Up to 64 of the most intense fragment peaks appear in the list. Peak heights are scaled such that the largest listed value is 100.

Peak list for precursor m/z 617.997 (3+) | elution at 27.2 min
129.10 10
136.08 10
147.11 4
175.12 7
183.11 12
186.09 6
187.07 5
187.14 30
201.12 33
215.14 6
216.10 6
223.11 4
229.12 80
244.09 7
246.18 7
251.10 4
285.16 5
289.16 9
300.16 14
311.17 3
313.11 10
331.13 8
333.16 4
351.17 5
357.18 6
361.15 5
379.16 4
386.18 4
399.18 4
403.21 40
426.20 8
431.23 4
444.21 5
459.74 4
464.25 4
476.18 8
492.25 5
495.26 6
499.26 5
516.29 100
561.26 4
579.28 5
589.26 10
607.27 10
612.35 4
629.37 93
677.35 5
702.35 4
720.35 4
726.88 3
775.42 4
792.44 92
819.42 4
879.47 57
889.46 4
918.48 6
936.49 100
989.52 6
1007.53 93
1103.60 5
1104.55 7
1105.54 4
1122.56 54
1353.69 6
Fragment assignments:
m/z 147.11: y1
m/z 246.18: y2
m/z 889.46: y8
m/z 1103.60: y10
m/z 1353.69: y12
m/z 677.35: y12++
m/z 726.88: y13++
m/z 819.42: y15++
m/z 215.14: b2
m/z 129.10: y1-H2O
m/z 311.17: b3-H2O
m/z 187.14: a2
m/z 136.08: immonium Y
Best hit: TINAVSYTLDGEKVDVK [90%]
PTMs: none
Chemical formula: C81H134N20O29
Calculated mass: 1850.9626 Da
Intensity explained: 9%
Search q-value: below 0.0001
Species: Cellulophaga lytica
Order not shown by the fragments: T1-I2, N3-A4, S6-Y7, T8-L9, D10-D15
Probably co-isolated: LDAGSYILNNR/2 at m/z 618.32, with y1 175.12, b2 229.12, y2 289.16, b3 300.16, b4 357.18, y3 403.21, b5 444.21, y4 516.29, b6 607.27, y5 629.37, b7 720.35, y6 792.44, y7 879.47, y8 936.49, y9 1007.53, y10 1122.56

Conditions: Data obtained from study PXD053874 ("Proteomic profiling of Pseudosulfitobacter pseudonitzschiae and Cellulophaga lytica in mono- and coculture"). The study covers Cellulophaga lytica and Pseudosulfitobacter pseudonitzschiae. Recorded for this sample: material: cells from agar colonies; medium: RMAR agar (1.2% agar). The sample was digested using trypsin. Precursors were fragmented using HCD; instrument: Orbitrap Exploris 480.